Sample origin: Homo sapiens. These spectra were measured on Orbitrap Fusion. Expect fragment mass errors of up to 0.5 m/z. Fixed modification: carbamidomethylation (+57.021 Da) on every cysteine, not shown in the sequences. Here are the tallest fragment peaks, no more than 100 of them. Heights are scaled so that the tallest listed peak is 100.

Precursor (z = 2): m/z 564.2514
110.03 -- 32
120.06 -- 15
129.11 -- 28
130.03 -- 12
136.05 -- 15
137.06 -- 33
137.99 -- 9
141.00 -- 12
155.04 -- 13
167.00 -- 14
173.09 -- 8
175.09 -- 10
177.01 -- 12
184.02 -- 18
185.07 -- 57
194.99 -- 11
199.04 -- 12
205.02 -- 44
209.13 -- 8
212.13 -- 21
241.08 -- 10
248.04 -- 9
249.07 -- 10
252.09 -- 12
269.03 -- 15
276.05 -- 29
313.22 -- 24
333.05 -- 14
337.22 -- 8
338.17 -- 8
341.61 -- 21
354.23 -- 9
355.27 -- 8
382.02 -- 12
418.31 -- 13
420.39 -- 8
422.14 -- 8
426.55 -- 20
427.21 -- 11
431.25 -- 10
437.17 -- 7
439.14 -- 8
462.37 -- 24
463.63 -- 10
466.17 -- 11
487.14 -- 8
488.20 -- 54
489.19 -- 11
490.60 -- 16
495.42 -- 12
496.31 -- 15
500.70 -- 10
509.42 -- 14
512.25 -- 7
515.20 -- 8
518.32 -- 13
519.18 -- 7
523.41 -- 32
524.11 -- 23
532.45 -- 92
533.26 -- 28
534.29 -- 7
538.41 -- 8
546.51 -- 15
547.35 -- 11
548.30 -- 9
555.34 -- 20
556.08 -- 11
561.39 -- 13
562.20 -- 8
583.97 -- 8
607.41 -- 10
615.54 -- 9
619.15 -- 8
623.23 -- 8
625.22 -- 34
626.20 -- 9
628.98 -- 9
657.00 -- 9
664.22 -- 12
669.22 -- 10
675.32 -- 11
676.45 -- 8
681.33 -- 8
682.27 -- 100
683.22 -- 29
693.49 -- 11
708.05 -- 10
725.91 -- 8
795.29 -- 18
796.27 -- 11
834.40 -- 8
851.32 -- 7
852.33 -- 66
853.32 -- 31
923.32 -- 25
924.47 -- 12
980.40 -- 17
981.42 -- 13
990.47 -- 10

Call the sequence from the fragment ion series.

Neutral precursor mass: 1126.488 Da, from m/z 564.2514 at charge 2+.

y-ion series, C-terminus onward, starting at 19.018 (water plus a proton):
y? 185.07: +166.05 = an open gap
y? 431.25: +246.18 = perhaps D + M, or F + V, or M(+15.99) + V (order unknown)
y? 488.20: +56.95 = G
y? 625.22: +137.02 = H
y? 682.27: +57.05 = G
y? 795.29: +113.02 = L/I
y? 852.33: +57.04 = G
y? 923.32: +70.99 = A
y? 980.40: +57.08 = G
Beyond the last y ion, up to the whole peptide (MH+): 147.10 = tentatively F, or M(+15.99)

b ladder (N-terminus first), start = proton (1.007):
b2 205.02: +204.01 = perhaps F + G, or G + M(+15.99) (order unknown)
b3 276.05: +71.03 = A
b4 333.05: +57.00 = G

What the steps support is (147.10 Da)GAGLGHG(246.18 Da)(166.05 Da); they leave the rest open. I and L are not distinguished.

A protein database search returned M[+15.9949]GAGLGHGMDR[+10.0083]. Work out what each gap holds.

- M[+15.9949]: calculated 147.035, observed 147.10
- MD: calculated 246.067, observed 246.18
- R[+10.0083]: calculated 166.109, observed 166.05
Its calculated mass is 1126.489 Da, and the precursor gives 1126.488.

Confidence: high, 99%
Fragment assignments:
y1	185.07
y3	431.25
y4	488.20
y5	625.22
y5++	313.22
y6	682.27
y6++	341.61
y7	795.29
y8	852.33
y9	923.32
y9++	462.37
y10	980.40
b2	205.02
b3	276.05
b4	333.05
y6-H2O	664.22
y8-H2O	834.40
b7-NH3	623.23
a1	120.06
a2	177.01
a3	248.04
parent-H2O++	555.34
Imm-H	110.03
y4 13C	489.19
y5 13C	626.20
y6 13C	683.22
y7 13C	796.27
y8 13C	853.32
y9 13C	924.47
y10 13C	981.42